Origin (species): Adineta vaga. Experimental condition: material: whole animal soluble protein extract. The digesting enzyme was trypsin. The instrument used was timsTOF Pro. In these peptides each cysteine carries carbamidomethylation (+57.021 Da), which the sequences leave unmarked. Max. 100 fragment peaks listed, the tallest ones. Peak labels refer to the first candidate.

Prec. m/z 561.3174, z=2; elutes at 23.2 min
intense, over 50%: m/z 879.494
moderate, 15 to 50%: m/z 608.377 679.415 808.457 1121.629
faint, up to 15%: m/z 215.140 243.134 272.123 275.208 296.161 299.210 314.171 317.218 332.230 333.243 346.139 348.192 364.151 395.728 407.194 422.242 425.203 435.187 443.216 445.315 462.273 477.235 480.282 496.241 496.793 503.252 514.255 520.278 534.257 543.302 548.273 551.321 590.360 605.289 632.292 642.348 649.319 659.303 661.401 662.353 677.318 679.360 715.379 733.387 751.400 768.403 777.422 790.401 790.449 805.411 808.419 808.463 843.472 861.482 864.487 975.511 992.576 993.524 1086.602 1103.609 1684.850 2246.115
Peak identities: 275.208 (y(2)); 332.230 (y(3)); 445.315 (y(4)); 608.377 (y(5)); 679.415 (y(6)); 808.457 (y(7)); 879.494 (y(8)); 992.576 (y(9)); 496.793 (y(9)^2); 243.134 (b(2)); 314.171 (b(3)); 443.216 (b(4)); 514.255 (b(5)); 677.318 (b(6)); 790.401 (b(7)); 975.511 (b(9)); 790.449 (y(7)-H2O); 395.728 (y(7)-H2O^2); 861.482 (y(8)-H2O); 296.161 (b(3)-H2O); 425.203 (b(4)-H2O); 496.241 (b(5)-H2O); 659.303 (b(6)-H2O); 215.140 (a(2)); 649.319 (a(6)); 1121.629 (precursor); 272.123 (int. AEA); 299.210 (int. LGK); 346.139 (int. EAY-H2O); 348.192 (int. AYL); 364.151 (int. EAY); 435.187 (int. AEAY); 462.273 (int. YLGK); 477.235 (int. EAYL)
Peptide call: EIAEAYLGKK
Conf.: 99%
Mods: none; Formula: C51H84N12O16; Error: +6.6 ppm; Backbone bonds with an ion: 9 of 9; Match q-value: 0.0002; Precursor neutral mass: 1120.620 Da